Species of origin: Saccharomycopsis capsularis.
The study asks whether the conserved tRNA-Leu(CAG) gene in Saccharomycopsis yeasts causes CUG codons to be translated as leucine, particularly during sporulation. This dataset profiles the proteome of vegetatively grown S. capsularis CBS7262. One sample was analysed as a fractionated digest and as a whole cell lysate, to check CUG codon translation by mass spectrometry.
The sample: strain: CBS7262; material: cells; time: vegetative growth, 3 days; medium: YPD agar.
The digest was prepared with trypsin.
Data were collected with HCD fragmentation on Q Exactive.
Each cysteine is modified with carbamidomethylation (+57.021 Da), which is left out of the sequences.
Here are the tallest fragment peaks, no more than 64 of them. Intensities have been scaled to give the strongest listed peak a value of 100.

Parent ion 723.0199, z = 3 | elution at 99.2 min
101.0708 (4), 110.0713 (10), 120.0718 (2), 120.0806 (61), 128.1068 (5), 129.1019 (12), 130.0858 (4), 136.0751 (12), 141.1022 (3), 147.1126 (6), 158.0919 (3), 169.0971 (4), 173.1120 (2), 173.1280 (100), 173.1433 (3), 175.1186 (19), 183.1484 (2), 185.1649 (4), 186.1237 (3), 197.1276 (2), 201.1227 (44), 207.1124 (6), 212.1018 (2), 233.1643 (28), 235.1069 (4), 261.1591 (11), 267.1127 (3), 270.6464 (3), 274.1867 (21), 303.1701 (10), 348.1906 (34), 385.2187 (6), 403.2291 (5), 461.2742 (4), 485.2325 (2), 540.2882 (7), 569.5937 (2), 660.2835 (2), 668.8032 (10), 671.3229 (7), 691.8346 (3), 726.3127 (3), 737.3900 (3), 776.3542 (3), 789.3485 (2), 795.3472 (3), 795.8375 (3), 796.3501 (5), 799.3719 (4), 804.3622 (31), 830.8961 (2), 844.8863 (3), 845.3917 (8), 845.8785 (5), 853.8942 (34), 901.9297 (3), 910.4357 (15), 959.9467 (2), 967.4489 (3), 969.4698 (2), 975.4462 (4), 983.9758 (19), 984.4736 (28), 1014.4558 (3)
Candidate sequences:
1) SIFIVGVDNVSSQQMHEVR with a sodium ion in place of a proton (+21.982 Da) (unlocalised) (90%)
Protein: 60S acidic ribosomal protein P0 (DASC09_061210, A0AAV5QWH3); Position in protein: 24-42
Assignments: 173.1280 [a2], 120.0806 [imm(F)], 201.1227 [b2], 853.8942 [y15++], 348.1906 [b3], 804.3622 [y14++], 984.4736 [y17++ isotope], 233.1643 [internal-IF-CO], 274.1867 [y2], 175.1186 [y1], 983.9758 [y17++], 910.4357 [y16++], 261.1591 [internal-IF], 110.0713 [imm(H)], 540.2882 [y4], 671.3229 [y5], 385.2187 [y3-H2O], 403.2291 [y3], 461.2742 [b4], 101.0708 [imm(Q)], 726.3127 [y12++], 901.9297 [y16-NH3++], 158.0919 [y1-NH3], 270.6464 [y4++], 844.8863 [y15-H2O++]